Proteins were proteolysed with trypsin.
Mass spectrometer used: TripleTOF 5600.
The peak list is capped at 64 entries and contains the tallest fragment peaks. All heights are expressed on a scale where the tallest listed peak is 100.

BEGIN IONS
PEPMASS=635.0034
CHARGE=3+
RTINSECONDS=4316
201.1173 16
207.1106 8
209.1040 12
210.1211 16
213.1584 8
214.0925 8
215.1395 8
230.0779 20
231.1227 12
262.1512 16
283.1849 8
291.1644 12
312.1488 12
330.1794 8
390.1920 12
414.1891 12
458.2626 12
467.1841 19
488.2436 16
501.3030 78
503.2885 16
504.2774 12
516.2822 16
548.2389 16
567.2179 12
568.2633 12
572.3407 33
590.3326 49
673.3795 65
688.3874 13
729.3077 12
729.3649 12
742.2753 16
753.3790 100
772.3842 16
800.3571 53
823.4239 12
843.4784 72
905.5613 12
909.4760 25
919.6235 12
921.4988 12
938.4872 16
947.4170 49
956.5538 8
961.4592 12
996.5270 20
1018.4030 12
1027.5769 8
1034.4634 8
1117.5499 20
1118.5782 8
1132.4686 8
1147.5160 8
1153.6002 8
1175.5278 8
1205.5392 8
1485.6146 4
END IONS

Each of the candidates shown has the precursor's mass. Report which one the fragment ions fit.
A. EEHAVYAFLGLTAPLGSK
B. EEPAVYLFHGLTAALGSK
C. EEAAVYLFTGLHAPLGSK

It's A: EEHAVYAFLGLTAPLGSK.

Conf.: very high
Peaks accounted for: y(3) (291.1644); b(4) (467.1841); y(5) (501.3030); y(15)(3+) (503.2885); b(5)-18 (548.2389); y(6) (572.3407); y(7) (673.3795); b(6) (729.3077); b(7) (800.3571); y(9) (843.4784); b(8) (947.4170); y(10) (956.5538); b(10) (1117.5499)